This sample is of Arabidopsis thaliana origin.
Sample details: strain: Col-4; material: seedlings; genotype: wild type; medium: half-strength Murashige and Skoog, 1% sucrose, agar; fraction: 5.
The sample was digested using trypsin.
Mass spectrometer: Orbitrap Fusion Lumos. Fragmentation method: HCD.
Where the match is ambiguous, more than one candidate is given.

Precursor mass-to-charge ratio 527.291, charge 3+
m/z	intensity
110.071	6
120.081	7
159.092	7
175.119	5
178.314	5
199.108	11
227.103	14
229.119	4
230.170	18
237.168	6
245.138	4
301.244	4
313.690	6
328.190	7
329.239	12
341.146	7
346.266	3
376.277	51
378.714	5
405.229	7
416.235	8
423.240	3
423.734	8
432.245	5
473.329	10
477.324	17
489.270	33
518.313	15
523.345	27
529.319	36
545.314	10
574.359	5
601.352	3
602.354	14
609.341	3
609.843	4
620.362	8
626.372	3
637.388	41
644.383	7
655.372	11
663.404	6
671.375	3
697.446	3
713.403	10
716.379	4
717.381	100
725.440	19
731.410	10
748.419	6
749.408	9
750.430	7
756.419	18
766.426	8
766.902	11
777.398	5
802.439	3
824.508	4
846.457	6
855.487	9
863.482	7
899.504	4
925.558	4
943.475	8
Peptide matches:
1. [TMT6plex]-VC[Carbamidomethyl]LDPENFK[TMT6plex], almost certain, 99%
Matched intensity: 57%
Bond coverage: 8 of 8
Precursor neutral mass: 1578.851 Da
Residues whose order the peaks leave open: none
Fragment ions:
y1: 376.28
y2: 523.35
y3: 637.39
y4: 766.43
y5: 863.48
y5^2: 432.25
b1: 329.24
b2: 489.27
b3: 602.35
b4: 717.38
b6: 943.48
y3-NH3: 620.36
y4-H2O: 748.42
y4-NH3: 749.41
y5-NH3: 846.46
y5-H2O^2: 423.24
y5-NH3^2: 423.73
a1: 301.24
a3: 574.36
internal-PE-CO: 199.11
internal-PE: 227.10
internal-LD: 229.12
internal-PEN: 341.15
imm(F): 120.08
intact tag: 230.17
Probably co-isolated: [TMT6plex]-DALPVVTHIVMR, 3+, precursor 527.31. Ions: y1 175.12, y3 405.23, b2 416.24, y4 518.31, b3 529.32, b4 626.37, y5 655.37, b5 725.44, y6 756.42, b6 824.51, y7 855.49, b7 925.56